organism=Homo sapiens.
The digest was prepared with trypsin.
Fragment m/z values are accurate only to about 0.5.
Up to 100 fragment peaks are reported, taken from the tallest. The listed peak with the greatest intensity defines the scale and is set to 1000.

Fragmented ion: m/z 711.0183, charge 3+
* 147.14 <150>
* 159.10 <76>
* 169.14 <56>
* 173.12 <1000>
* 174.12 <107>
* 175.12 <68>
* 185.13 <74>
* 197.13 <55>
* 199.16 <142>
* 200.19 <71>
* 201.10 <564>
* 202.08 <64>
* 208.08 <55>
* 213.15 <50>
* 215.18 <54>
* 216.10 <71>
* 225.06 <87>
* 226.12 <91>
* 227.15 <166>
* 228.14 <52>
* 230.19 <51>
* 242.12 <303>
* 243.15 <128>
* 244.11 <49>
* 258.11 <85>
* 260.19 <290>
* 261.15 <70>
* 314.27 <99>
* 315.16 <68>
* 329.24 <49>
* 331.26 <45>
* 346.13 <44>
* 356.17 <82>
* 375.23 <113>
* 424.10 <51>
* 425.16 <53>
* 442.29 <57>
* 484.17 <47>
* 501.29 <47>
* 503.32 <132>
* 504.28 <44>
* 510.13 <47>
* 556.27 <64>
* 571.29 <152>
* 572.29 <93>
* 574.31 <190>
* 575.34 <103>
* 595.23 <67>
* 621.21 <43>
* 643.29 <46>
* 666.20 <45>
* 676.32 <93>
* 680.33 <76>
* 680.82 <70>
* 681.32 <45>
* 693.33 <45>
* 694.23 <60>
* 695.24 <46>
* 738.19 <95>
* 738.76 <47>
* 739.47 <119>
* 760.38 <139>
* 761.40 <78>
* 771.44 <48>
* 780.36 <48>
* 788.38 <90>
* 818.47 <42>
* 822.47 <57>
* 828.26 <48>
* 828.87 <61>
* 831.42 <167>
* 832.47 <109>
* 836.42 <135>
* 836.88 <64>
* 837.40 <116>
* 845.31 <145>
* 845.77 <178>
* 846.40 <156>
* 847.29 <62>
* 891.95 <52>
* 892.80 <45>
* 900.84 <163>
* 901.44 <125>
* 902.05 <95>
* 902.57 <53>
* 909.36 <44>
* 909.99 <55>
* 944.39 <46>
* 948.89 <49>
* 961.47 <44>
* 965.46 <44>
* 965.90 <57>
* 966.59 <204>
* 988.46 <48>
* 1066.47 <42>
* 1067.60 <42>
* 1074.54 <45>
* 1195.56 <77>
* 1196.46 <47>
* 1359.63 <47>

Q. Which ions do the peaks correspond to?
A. y1 +K = 147.14 | y2 +L = 260.19 | y3 +D = 375.23 | y4 +K = 503.32 | y5 +A = 574.31 | y6 +W = 760.38 | y7 +A = 831.42 | y9 +NE = 1074.54 | y12 +GNN = 1359.63 | y12^2 = 680.33 | y13^2 +D = 738.19 | y14^2 +T = 788.38 | y15^2 +N = 845.77 | b2 +TV = 201.10 | b3 +L = 314.27 | b4 +Q = 442.29 | b5 +N = 556.27 | y2-H2O = 242.12 | y15-H2O^2 = 836.42 | a2 = 173.12 | imm. W = 159.10 | y4 13C = 504.28 | y6 13C = 761.40 | y7 13C = 832.47

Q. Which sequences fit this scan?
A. TVLQNTDGNNNEAWAKDLK
Match probability: 99%